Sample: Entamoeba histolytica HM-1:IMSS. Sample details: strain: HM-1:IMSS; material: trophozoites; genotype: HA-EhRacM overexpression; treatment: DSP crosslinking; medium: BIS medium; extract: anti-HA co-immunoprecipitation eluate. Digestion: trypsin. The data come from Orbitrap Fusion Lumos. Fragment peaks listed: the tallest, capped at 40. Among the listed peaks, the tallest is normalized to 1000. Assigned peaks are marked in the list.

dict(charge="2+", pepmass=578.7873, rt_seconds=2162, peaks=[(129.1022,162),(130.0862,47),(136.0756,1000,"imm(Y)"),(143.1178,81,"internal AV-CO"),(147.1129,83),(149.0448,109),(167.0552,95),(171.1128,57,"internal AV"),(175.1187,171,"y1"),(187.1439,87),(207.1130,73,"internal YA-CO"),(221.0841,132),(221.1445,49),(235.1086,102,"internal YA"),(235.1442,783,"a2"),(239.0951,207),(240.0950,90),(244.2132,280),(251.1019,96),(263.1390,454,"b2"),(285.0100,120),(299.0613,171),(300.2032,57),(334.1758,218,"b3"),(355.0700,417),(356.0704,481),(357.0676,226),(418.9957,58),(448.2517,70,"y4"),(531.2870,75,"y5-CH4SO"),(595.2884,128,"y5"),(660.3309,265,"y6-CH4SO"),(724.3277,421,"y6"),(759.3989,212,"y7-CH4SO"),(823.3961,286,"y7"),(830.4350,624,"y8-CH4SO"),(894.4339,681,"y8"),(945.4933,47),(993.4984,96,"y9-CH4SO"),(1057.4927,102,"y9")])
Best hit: VYAVEM[Oxidation]SSVR
ID confidence: 0.99
Molecular formula: C49H81N13O17S | Error: +0.6 ppm | Bond coverage: 7 of 9 | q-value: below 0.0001 | From protein: type I protein arginine methyltransferase (EHI_152460, C4LST3) | Protein positions: 77-86 | Species: Entamoeba histolytica | Observed mass: 1155.560 Da